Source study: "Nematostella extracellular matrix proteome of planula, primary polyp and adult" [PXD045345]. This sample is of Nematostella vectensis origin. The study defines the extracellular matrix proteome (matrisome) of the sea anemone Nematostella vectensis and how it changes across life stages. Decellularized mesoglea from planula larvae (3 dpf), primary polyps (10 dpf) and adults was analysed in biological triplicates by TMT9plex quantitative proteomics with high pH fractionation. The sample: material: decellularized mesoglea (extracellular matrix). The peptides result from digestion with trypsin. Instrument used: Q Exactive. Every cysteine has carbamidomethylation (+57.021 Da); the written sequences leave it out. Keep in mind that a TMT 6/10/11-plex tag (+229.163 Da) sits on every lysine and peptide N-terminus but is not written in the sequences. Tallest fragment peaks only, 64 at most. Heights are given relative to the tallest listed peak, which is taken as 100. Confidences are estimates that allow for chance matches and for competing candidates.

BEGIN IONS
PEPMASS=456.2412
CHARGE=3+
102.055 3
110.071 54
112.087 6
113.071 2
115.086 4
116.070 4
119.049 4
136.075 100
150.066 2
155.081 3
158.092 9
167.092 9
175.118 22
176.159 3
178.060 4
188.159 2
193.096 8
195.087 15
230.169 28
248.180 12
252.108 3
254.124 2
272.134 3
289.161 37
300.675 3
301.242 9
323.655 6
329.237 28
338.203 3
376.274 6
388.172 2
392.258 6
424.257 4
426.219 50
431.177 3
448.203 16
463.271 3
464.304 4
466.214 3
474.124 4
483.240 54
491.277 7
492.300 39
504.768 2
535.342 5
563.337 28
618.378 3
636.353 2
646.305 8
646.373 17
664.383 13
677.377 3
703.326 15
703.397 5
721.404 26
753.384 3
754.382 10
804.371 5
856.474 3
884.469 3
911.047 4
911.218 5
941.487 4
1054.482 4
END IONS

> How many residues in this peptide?
Number of residues: 11.

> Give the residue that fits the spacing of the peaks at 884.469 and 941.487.
A difference of 57.018 is observed; it matches glycine (G), residue mass 57.021.

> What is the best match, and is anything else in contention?
VYATGYGHGGR
Chance of being right: 99%

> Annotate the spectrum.
y1 175.118, y3 289.161, y4 426.219, y5 483.240, y6 646.305, y6^2+ 323.655, y7 703.326, y8 804.371, b1 329.237, b2 492.300, b3 563.337, b4 664.383, b5 721.404, b6 884.469, b7 941.487, y1-17 158.092, y3-17 272.134, y5-17 466.214, b4-18 646.373, b5-18 703.397, a1 301.242, a2 464.304, a3 535.342, a6 856.474, internal-GH-28 167.092, internal-GH 195.087, internal-GHG 252.108, Imm-H 110.071, Imm-R-17 112.087, Imm-Y 136.075, tag ion 230.169

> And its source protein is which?
HECT-type E3 ubiquitin transferase (NEMVEDRAFT_v1g170394, A7SGI6), residues 3408 to 3418.

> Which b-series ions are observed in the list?
b1, b2, b3, b4, b5, b6 and b7.